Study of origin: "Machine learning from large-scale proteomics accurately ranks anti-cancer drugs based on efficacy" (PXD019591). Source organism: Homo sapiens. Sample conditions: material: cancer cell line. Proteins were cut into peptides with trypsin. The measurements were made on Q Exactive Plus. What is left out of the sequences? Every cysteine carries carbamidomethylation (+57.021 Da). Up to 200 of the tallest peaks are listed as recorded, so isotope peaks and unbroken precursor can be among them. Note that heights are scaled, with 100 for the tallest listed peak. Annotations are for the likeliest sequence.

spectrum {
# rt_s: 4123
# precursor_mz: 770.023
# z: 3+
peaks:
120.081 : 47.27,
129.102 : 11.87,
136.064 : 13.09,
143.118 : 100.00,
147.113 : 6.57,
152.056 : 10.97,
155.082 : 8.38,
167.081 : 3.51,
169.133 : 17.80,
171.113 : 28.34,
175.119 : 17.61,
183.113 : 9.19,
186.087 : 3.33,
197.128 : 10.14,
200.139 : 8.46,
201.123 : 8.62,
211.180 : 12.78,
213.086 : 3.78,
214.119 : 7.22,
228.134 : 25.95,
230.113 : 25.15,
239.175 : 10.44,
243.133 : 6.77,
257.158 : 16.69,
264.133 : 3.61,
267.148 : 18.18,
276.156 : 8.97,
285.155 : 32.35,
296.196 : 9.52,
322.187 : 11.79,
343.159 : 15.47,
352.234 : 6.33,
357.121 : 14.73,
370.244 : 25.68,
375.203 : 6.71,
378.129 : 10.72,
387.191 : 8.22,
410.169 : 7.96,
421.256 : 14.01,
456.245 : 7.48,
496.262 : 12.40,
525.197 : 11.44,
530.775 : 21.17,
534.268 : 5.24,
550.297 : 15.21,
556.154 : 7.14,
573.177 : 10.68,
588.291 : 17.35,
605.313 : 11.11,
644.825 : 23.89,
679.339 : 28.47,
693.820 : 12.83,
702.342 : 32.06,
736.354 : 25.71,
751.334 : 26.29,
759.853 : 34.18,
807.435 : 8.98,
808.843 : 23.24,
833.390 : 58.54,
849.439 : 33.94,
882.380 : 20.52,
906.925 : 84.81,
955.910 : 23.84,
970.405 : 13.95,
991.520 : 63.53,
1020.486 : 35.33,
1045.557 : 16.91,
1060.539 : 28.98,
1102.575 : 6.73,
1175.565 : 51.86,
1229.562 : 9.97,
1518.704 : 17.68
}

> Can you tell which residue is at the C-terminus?
Arginine [R].

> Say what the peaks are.
a(2) (143.118); y(15)-H3PO4^2 (906.925); y(8) (991.520); y(14)-H3PO4^2 (833.390); y(10)-H3PO4 (1175.565); imm F (120.081); y(18)-H3PO4^2 (1020.486); y(13)-H3PO4^2 (759.853); b(4) (285.155); y(12)-H3PO4^2 (702.342); y(9)-H3PO4 (1060.539); y(5) (679.339); b(2) (171.113); y(12)^2 (751.334); b(3) (228.134); y(11)-H3PO4^2 (644.825); y(15)^2 (955.910); y(13)^2 (808.843); y(9)-H3PO4^2 (530.775); y(14)^2 (882.380); b(4)-H2O (267.148); y(13)-H3PO4 (1518.704); y(1) (175.119); y(10)-H3PO4^2 (588.291); a(4) (257.158); y(4) (550.297); y(3) (421.256); y(11)^2 (693.820); y(8)^2 (496.262); y(2) (322.187); internal FFDD (525.197); internal FDD (378.129); y(6) (807.435); a(3) (200.139); internal FFD (410.169); internal GGIF (375.203)

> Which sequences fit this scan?
GIGGIFFDDLDS[Phospho]PSKEEVFR
Conf.: high

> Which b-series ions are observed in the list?
b2, b3 and b4.

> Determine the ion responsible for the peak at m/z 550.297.
The ion at m/z 550.297 is y(4), corresponding to the last 4 residues (EVFR), charge 1+.

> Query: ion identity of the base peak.
m/z 143.118 is labelled a(2), which refers to the first 2 residues (GI), charge 1+, minus CO.